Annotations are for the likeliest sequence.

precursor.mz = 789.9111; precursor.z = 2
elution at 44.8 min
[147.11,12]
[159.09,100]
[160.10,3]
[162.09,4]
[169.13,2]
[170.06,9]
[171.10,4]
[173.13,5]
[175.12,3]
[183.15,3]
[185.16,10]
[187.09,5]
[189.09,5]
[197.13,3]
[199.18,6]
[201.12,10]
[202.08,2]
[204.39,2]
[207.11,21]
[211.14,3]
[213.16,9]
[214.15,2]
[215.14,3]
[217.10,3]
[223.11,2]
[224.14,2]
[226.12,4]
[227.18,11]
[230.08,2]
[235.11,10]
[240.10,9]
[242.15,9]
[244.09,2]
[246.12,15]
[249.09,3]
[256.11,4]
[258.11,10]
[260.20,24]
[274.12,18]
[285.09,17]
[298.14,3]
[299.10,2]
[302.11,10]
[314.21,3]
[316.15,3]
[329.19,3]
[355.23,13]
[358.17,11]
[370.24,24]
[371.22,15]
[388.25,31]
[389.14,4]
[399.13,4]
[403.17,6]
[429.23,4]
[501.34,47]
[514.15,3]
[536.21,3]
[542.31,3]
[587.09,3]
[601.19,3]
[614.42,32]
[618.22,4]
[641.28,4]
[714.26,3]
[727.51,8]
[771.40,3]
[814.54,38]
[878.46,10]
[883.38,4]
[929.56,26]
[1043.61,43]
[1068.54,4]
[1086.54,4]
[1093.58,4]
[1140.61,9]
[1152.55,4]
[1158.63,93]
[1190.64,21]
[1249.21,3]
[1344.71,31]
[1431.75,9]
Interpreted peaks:
y1 147.11
y2 260.20
y3 388.25
y4 501.34
y5 614.42
y6 727.51
y7 814.54
y8 929.56
y9 1043.61
y10 1158.63
y11 1344.71
y12 1431.75
b2 235.11
b4 536.21
y3-H2O 370.24
y3-NH3 371.22
y10-H2O 1140.61
b2-H2O 217.10
b3-H2O 403.17
a2 207.11
int(SL-CO) 173.13
int(LL-CO) 199.18
int(SL) 201.12
int(DN-CO) 202.08
int(LL) 227.18
int(DN) 230.08
int(LQ) 242.15
int(SW-CO) 246.12
int(SW-H2O) 256.11
int(SW) 274.12
int(DSL-H2O) 298.14
int(WD) 302.11
int(SLL) 314.21
int(DSL) 316.15
int(LLQ) 355.23
int(SWD) 389.14
int(DSLL) 429.23
immonium W 159.09
Likeliest peptide: FSWDNDSLLLQLK
Reliability: 99%
Modifications: none
Monoisotopic mass: 1577.8090 Da
Precursor mass error: -0.8 ppm
Protein: Alpha,alpha-trehalose-phosphate synthase [UDP-forming] 5 (TPS5, O23617)
Protein positions: 83-95
Measured neutral mass: 1577.808 Da
Termini: one end was not made by the enzyme
Order taken from the database: none

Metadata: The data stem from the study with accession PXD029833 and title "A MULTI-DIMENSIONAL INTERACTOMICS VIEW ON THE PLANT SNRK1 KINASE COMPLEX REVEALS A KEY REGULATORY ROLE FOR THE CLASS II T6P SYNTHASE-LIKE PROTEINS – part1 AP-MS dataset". This sample is of Arabidopsis thaliana origin. The study maps the protein interaction landscape of the plant SnRK1 kinase complex in Arabidopsis. This part holds affinity purification–mass spectrometry runs of GSrhino-tagged SnRK1 subunits and interactors, expressed in cell cultures or seedlings, with some experiments using DSP cross-linking or digitonin. GSrhino tag affinity purification on IgG magnetic beads from total protein extracts (some with DSP cross-linking or digitonin, or TAP), on-bead or in-solution Trypsin/Lys-C digestion, label-free LC-MS/MS on LTQ Orbitrap Velos or Q Exactive. The digesting enzyme was trypsin.